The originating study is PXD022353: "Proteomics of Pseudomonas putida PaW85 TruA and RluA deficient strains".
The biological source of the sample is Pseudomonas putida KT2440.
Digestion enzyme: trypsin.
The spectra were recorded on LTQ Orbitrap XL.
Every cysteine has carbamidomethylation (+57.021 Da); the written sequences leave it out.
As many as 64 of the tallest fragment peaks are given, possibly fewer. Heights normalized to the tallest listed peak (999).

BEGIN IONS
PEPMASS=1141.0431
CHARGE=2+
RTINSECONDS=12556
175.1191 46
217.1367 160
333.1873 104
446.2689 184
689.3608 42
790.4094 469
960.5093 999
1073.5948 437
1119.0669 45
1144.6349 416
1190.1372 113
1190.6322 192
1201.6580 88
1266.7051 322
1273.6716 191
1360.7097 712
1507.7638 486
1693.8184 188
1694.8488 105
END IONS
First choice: MIGDGNGEFSEALGLTQDLSAR
Match confidence: 99%
PTMs: none
Molecular formula: C95H153N27O36S
Theoretical neutral mass: 2280.0692 Da
Mass error: +1.1 ppm
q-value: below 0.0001
Protein: Glutathione-dependent peroxiredoxin (PP_2700, Q88JE9)
Organism: Pseudomonas putida
Peak annotations: 175.1191 (y1) | 333.1873 (y3) | 446.2689 (y4) | 689.3608 (y6) | 790.4094 (y7) | 960.5093 (y9) | 1073.5948 (y10) | 1144.6349 (y11) | 1273.6716 (y12) | 1360.7097 (y13) | 1507.7638 (y14) | 1693.8184 (y16) | 217.1367 (a2)